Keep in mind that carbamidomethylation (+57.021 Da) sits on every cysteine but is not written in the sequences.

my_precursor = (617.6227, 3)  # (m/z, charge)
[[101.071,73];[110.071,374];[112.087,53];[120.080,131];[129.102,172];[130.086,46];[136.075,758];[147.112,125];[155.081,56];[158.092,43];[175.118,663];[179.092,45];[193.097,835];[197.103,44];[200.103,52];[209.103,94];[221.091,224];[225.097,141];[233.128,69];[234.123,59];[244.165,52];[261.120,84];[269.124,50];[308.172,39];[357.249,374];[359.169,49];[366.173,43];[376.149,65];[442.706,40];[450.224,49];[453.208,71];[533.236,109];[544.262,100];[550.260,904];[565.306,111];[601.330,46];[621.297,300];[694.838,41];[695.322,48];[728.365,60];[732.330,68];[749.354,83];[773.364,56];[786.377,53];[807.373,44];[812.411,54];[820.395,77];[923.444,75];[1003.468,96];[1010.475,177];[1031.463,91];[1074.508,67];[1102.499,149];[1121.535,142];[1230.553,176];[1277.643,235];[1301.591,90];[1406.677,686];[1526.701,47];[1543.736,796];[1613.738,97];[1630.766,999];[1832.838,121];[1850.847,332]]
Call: GYSHERPGFAQAPYDR, almost certain, 99%
Molecular formula: C82H115N25O25 | Monoisotopic mass: 1849.8496 Da | Precursor mass error: -1.8 ppm | Cleavages seen: 12 of 15 | Neutral mass: 1849.846 Da
Marked peaks:
ion	m/z
imm(Q)	101.071
imm(H)	110.071
imm(R-NH3)	112.087
imm(F)	120.080
imm(Y)	136.075
PG internal	155.081
y1-NH3	158.092
y1	175.118
a2	193.097
SH-CO internal	197.103
AQ internal	200.103
b2	221.091
SH internal	225.097
y6-H2O++	366.173
PYD internal	376.149
b8++	442.706
y3	453.208
y4-NH3	533.236
y14+++	544.262
y4	550.260
y5	621.297
y12-H2O++	694.838
y12-NH3++	695.322
y6-NH3	732.330
y6	749.354
y14-NH3++	807.373
y7	820.395
a9	1003.468
b9	1031.463
a10	1074.508
b10	1102.499
y10	1121.535
b11	1230.553
y11	1277.643
b12	1301.591
y12	1406.677
y13-NH3	1526.701
y13	1543.736
y14-NH3	1613.738
y14	1630.766
precursor	1850.847

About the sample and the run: For digestion, trypsin was used. Analysis was carried out on Q Exactive. These are deconvoluted peaks, so an ion of higher charge, the precursor included, can appear at its 1+ m/z.